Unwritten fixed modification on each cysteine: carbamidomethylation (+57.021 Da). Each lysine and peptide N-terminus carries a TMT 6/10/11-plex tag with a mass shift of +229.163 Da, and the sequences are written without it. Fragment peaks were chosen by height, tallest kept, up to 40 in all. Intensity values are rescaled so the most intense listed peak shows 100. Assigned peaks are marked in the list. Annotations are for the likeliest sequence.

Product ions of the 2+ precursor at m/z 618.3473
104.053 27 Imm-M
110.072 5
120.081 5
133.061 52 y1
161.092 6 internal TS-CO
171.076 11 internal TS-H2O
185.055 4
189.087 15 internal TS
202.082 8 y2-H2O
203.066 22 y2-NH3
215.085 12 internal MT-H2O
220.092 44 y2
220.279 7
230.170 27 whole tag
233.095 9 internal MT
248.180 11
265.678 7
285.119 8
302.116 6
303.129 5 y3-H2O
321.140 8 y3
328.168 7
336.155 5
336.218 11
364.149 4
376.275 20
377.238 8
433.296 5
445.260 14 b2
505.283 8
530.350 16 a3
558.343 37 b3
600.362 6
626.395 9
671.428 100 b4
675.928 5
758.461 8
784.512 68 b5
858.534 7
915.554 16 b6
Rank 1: NTILIMTSN
Confidence: secure, 99%
Alternatives: -
Mods: only the fixed ones
Calculated monoisotopic mass: 1234.6794 Da
Measured neutral mass: 1234.680 Da
Order not shown by the fragments: N1-T2

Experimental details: The sample analysed here came from Oceanidesulfovibrio marinus. Sample details: run type: fraction series; strain: CS1; material: cells. Peptides were produced with trypsin as the protease. The fragmentation method was HCD, and the measurements were made on Q Exactive Plus.